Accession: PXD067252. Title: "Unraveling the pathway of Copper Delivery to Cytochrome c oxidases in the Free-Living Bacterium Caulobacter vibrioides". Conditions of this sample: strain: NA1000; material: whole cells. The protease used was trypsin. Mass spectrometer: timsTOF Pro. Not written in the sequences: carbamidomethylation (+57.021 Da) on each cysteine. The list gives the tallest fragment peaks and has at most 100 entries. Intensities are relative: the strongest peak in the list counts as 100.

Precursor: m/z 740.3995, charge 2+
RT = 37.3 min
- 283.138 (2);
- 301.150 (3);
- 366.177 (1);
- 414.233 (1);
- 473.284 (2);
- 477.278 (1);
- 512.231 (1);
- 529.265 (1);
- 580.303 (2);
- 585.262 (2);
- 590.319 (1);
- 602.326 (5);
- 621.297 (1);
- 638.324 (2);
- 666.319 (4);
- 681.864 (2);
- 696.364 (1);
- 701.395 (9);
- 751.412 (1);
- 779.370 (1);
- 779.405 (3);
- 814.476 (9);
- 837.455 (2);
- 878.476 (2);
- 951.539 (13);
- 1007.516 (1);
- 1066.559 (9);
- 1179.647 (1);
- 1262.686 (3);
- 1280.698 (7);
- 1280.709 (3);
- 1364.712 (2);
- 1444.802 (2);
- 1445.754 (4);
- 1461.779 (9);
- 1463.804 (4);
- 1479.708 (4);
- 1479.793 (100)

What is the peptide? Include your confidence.
AQTLDHLVENALR (near certain, 99%)

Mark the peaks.
1479.793 is parent, 951.539 is y8, 701.395 is y6, 1066.559 is y9, 814.476 is y7, 1280.698 is y11, 602.326 is y5, 666.319 is b6, 779.405 is b7, 301.150 is b3, 1262.686 is y11-18, 638.324 is a6, 473.284 is y4, 283.138 is b3-18, 878.476 is b8, 696.364 is y12-17^2, 529.265 is b5, 1179.647 is y10, 366.177 is internal-LDH, 1007.516 is b9, 512.231 is b5-17, 414.233 is b4, 751.412 is a7

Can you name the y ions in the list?
y4, y5, y6, y7, y8, y9, y10 and y11.